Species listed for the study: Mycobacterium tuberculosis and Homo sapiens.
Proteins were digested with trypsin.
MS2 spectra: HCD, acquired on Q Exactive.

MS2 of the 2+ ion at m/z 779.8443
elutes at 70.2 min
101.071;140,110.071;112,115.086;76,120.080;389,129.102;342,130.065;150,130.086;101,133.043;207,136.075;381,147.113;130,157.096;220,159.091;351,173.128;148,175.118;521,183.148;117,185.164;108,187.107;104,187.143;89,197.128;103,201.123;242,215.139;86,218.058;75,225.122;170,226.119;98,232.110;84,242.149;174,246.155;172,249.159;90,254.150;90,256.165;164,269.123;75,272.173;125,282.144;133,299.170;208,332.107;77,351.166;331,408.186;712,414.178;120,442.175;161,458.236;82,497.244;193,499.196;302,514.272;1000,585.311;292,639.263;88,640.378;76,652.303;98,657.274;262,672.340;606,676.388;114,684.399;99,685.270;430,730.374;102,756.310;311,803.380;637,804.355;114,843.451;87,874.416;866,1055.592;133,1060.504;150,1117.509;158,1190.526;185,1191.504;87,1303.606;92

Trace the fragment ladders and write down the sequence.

Since the precursor at m/z 779.8443 has charge 2+, its neutral mass is 1557.674 Da.

y ladder, starting at 19.018 for water plus a proton, read from the C-terminus:
y1 175.118: +156.100 = R
y2 246.155: +71.037 = A
y? 514.272: +268.117 = a gap that could be H + M
y? 585.311: +71.039 = A
y? 672.340: +87.029 = S
y? 803.380: +131.040 = M
y? 874.416: +71.036 = A
y? 1060.504: +186.088 = W
y? 1117.509: +57.005 = G
From the end of the y ladder to the whole peptide (MH+): 441.17 = a gap that this step does not resolve

b ladder (N-terminus first), start = proton (1.007):
b? 225.122: +224.115 = a gap that this step does not resolve
b? 282.144: +57.022 = G
b? 442.175: +160.031 = C(+57.02)
b? 499.196: +57.021 = G
b? 685.270: +186.074 = W
b? 756.310: +71.040 = A

That gives [224.115]GC[Carbamidomethyl]GWAMSA[268.117]AR; these steps do not settle the rest.

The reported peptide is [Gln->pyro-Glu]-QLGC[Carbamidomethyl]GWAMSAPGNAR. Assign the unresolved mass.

224.115 = [Gln->pyro-Glu]-QL (calculated 224.116)
268.117 = PGN (calculated 268.117)
Peptide mass: 1557.682 Da (calculated).

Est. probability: 0.99
Fragment annotation: Q immonium 101.071, C(cam) immonium 133.043, W immonium 159.091, y1 175.118, a2 197.128, GC[Carbamidomethyl] internal 218.058, b2 225.122, APG internal 226.119, y2 246.155, a3 254.150, PGN internal 269.123, b3 282.144, a4 414.178, b4 442.175, y5-NH3 497.244, b5 499.196, y5 514.272, y6 585.311, y7 672.340, b6 685.270, b7 756.310, y8 803.380, y9 874.416, y10 1060.504, y11 1117.509